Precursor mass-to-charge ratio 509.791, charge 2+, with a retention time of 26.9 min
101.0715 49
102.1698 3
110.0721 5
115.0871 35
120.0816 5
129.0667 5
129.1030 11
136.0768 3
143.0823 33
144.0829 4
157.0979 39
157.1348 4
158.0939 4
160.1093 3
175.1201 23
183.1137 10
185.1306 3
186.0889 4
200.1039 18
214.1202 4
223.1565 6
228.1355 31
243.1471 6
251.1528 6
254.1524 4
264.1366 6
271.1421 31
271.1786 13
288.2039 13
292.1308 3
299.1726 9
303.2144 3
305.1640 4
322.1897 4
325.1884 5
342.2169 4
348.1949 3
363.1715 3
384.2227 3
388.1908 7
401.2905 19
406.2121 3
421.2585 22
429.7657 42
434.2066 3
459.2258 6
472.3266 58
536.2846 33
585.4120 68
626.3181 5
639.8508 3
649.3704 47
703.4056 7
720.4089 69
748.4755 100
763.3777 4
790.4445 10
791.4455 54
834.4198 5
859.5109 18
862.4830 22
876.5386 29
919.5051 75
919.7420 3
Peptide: VGAAALDVFR, probability 99%
PTMs: none
Explained intensity: 49%
Bonds covered: 9 of 9
Protein match: D-isomer specific 2-hydroxyacid dehydrogenase, NAD-binding domain conserved site (DEACI_1960, A0A8S0W476)
Position in protein: 243-252
Organism: Acididesulfobacillus acetoxydans
Fragment matches:
mz,ion
101.07,int GA-CO
120.08,immonium F
129.07,int GA
129.10,a2
157.10,b2
157.13,int AL-CO
158.09,y1-NH3
175.12,y1
185.13,int AL
200.10,int GAA
214.12,int AAA
228.14,b3
271.18,a4
299.17,b4
305.16,y2-NH3
322.19,y2
325.19,y5 2+
421.26,y3
536.28,y4
649.37,y5
720.41,y6
791.45,y7
862.48,y8
919.51,y9
Likely also present: AAQYLALIR, 2+, precursor 509.81. Ions: b2 143.08, b3 271.14, y2 288.20, y3 401.29, b4 434.21, y4 472.33, y5 585.41, y6 748.48, y7 876.54

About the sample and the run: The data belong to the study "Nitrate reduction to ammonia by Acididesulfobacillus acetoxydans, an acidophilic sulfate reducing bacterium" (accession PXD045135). Sample source (organism): Acididesulfobacillus acetoxydans. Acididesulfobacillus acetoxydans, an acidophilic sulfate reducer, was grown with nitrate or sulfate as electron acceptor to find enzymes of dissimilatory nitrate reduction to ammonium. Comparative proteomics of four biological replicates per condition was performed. Sample conditions: strain: DSM 29876; material: cells; medium: anoxic basal medium with glycerol and yeast extract; time: mid-exponential phase; treatment: nitrate as electron acceptor (20 mM nitrate). Cleaved with trypsin. Tandem mass spectra were obtained on Orbitrap Exploris 480 by means of HCD fragmentation.